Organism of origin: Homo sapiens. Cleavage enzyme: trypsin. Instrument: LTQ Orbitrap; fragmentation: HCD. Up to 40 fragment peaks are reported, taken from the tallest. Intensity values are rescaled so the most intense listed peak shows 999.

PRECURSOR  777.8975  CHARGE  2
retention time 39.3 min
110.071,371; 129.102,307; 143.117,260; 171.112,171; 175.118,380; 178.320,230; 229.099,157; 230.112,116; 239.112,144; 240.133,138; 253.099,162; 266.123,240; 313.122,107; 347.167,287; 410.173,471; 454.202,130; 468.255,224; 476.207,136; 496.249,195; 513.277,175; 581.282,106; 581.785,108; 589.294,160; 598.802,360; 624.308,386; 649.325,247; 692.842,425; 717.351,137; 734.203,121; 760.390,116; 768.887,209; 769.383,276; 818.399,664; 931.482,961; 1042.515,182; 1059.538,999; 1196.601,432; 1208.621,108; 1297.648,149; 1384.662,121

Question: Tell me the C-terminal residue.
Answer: Arginine (R).

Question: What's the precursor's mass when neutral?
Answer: Taking the proton mass 1.00728 off the m/z and then multiplying by 2 gives 1553.780 Da.

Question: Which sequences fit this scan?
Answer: AVSTHQITQLEGDR, probability 99%

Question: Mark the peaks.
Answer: 110.071 Imm-H; 143.117 a_2; 171.112 b_2; 175.118 y_1; 230.112 TQ internal; 239.112 TH internal; 240.133 b_3-H2O; 266.123 HQ internal; 347.167 y_3; 454.202 STHQ internal; 468.255 a_5; 476.207 y_4; 496.249 b_5; 589.294 y_5; 598.802 y_10(2+); 624.308 b_6; 649.325 y_11(2+); 692.842 y_12(2+); 717.351 y_6; 768.887 precursor-H2O(2+); 769.383 precursor-NH3(2+); 818.399 y_7; 931.482 y_8; 1042.515 y_9-NH3; 1059.538 y_9; 1196.601 y_10; 1208.621 b_11; 1297.648 y_11

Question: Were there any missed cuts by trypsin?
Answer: None were missed.

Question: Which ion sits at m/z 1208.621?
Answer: Peak at m/z 1208.621, assigned b_11: the first 11 residues (AVSTHQITQLE), charge 1+.

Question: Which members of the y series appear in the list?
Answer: y1, y3, y4, y5, y6, y7, y8, y9, y10, y11 and y12.

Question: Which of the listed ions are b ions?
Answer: b2, b5, b6 and b11.